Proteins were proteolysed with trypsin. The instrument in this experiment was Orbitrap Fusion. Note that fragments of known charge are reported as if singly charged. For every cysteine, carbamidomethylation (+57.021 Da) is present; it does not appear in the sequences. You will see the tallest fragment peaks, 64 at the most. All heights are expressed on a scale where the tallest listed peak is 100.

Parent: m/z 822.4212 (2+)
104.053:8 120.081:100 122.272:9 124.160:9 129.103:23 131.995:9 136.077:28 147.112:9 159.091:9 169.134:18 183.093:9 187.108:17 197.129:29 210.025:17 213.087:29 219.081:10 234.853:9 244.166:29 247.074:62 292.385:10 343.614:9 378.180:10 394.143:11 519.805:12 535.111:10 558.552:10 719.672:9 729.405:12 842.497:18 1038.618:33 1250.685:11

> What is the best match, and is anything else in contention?
MDFPDPVISVAVEPK [secure, 99%]

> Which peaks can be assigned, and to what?
m/z 104.053: immonium M
m/z 120.081: immonium F
m/z 129.103: y1-H2O
m/z 147.112: y1
m/z 169.134: internal PV-CO
m/z 187.108: internal SV
m/z 197.129: internal PV
m/z 213.087: internal PD
m/z 219.081: a2
m/z 244.166: y2
m/z 247.074: b2
m/z 394.143: b3
m/z 519.805: y10++
m/z 729.405: y7
m/z 842.497: y8
m/z 1038.618: y10
m/z 1250.685: y12